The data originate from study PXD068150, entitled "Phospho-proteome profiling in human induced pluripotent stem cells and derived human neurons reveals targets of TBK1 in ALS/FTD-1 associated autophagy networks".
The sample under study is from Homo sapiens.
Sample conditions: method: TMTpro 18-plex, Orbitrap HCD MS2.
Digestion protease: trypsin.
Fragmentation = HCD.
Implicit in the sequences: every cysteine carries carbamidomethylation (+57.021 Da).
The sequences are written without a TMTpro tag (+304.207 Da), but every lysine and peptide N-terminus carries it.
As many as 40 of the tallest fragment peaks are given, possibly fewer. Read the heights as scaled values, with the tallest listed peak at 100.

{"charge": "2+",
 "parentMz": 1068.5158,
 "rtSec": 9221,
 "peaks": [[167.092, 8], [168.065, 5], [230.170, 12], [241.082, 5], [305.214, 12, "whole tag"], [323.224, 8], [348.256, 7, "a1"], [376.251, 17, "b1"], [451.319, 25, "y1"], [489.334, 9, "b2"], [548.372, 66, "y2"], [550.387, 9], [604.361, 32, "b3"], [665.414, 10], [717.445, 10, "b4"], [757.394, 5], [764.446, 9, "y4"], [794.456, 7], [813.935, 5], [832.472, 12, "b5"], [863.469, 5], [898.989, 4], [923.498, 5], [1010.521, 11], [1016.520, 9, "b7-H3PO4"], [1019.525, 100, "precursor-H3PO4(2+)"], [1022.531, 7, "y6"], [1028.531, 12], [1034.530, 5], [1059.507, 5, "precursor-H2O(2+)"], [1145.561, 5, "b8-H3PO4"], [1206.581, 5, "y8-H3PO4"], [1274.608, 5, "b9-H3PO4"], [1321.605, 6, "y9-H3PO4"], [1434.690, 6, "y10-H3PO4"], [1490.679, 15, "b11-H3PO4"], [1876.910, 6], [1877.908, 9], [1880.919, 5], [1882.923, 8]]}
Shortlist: {"ALDIDS[+79.9663]DEESEPK": 0.99}
PTMs: phosphorylation on S6
Molecular formula: C75[13C]14H145N16[15N]4O37P
Theoretical neutral mass: 2135.0168 Da
Precursor mass error: +0.1 ppm
Explained intensity: 72%
Protein's organism: Homo sapiens
Stretches of unproven order: S6-D7, S10-E11